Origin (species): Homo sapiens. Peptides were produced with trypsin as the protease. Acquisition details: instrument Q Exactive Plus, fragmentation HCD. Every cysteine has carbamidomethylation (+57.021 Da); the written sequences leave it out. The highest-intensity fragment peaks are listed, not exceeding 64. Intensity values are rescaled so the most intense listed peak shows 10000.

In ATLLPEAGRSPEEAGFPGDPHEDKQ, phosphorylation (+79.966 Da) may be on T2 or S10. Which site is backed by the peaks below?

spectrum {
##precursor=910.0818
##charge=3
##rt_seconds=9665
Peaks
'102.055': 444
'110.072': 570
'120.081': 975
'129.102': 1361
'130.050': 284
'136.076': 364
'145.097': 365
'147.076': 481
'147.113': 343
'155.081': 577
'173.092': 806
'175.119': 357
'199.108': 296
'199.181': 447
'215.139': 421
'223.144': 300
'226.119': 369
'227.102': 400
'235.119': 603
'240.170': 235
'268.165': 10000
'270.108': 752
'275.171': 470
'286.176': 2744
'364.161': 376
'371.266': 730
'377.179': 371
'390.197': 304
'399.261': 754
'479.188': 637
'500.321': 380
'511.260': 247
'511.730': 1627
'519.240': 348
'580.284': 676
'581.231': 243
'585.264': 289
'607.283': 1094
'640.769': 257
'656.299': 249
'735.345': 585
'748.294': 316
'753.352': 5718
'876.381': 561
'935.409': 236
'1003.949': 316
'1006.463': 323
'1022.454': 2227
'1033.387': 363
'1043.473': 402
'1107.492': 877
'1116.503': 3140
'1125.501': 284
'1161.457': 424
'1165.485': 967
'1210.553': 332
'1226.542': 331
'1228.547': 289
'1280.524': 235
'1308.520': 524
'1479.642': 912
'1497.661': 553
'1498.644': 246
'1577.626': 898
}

Site assignment: S10 (ATLLPEAGRS[Phospho]PEEAGFPGDPHEDKQ). Agreement with b2 at 173.092, b3 at 286.176 and y21++ at 1165.485 is found for S10 but not for T2.

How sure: almost certain, 99%
Fragment assignments:
268.165 → b3-H2O
753.352 → y6
1116.503 → y21-H3PO4++
286.176 → b3
1022.454 → y9
511.730 → y9++
607.283 → internal-PHEDK
120.081 → imm F
1165.485 → y21++
173.092 → b2
399.261 → b4
270.108 → internal-PGD
371.266 → a4
479.188 → internal-DPHE
235.119 → internal-PH
735.345 → y6-H2O
155.081 → b2-H2O
110.072 → imm H
147.076 → y1
275.171 → y2
102.055 → imm E
215.139 → internal-TL
227.102 → internal-PE
364.161 → internal-PHE
377.179 → y6++
145.097 → a2
519.240 → y4
1226.542 → y11
390.197 → y3
199.108 → internal-PE-CO
585.264 → y10++
130.050 → y1-NH3
656.299 → y5
511.260 → internal-PEAGR